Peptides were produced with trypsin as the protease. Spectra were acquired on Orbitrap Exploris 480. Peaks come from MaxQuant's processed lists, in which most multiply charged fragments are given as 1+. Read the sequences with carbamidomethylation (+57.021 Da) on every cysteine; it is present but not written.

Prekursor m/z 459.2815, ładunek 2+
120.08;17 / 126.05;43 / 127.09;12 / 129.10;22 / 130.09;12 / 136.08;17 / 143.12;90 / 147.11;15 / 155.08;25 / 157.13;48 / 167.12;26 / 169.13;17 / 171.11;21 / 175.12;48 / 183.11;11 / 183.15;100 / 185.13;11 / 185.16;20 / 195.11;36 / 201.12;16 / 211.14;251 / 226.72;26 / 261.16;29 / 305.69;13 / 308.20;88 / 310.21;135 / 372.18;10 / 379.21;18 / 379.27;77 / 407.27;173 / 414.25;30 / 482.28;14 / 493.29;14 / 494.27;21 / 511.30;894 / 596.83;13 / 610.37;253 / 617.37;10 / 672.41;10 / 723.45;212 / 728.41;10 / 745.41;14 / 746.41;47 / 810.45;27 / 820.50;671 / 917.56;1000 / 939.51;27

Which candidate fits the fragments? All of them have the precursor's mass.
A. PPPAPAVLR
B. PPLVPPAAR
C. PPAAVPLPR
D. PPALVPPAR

Answer: B
Count of matched b and y ions: 4 for A, 11 for B, 4 for C and 5 for D.

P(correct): 99%
Matched peaks:
167.12  a(2)
175.12  y(1)
183.15  int PL-CO
195.11  b(2)
211.14  int PL
305.69  y(6)^2
308.20  b(3)
310.21  int PLV
379.27  a(4)
407.27  b(4)
414.25  y(4)
494.27  y(5)-NH3
511.30  y(5)
610.37  y(6)
672.41  b(7)
723.45  y(7)
820.50  y(8)
917.56  precursor